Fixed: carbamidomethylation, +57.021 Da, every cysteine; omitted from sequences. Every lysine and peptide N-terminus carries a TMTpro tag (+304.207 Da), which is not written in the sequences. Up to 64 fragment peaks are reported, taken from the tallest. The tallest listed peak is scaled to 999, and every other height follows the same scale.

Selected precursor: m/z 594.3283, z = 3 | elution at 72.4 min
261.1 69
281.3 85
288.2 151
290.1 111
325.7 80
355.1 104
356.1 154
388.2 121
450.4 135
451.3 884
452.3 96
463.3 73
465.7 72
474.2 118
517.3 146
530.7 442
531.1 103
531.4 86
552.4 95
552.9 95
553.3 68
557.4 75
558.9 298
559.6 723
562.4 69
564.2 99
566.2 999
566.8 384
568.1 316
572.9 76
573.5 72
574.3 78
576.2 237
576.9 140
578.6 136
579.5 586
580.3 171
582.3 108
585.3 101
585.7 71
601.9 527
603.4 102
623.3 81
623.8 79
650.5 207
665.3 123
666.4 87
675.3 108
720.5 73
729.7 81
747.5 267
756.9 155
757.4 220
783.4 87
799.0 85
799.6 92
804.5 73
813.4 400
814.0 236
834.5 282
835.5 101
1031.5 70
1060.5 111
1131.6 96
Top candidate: LWDDPEAAQK, very high, 99%
Mods: only the fixed ones; Chemical formula: C68[13C]14H127N15[15N]4O24; Precursor mass error: -1.2 ppm; Cleavages seen: 5 of 9; Source protein: Peptide chain release factor 2 (prfB, A0ABY3WTM0); Location: 45-54; Protein's organism: Streptomyces formicae; Order taken from the database: L1-D4, P5-E6
Labelled peaks:
* 325.7 = y3^2
* 451.3 = y1
* 452.3 = y1 13C
* 474.2 = y6^2
* 530.7 = b6^2
* 557.4 = b7-H2O^2
* 562.4 = y2-NH3
* 566.2 = b7^2
* 579.5 = y2
* 580.3 = y2 13C
* 601.9 = b8^2
* 650.5 = y3
* 834.5 = b4
* 835.5 = b4 13C
* 1060.5 = b6
* 1131.6 = b7

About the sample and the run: Organism of origin: Streptomyces formicae. The sample: material: whole-cell biomass; medium: SFM agar; time: 5 days growth. Protease for the digest: trypsin. Acquisition: CID on Orbitrap Eclipse. Fragment tolerance: 0.5 m/z.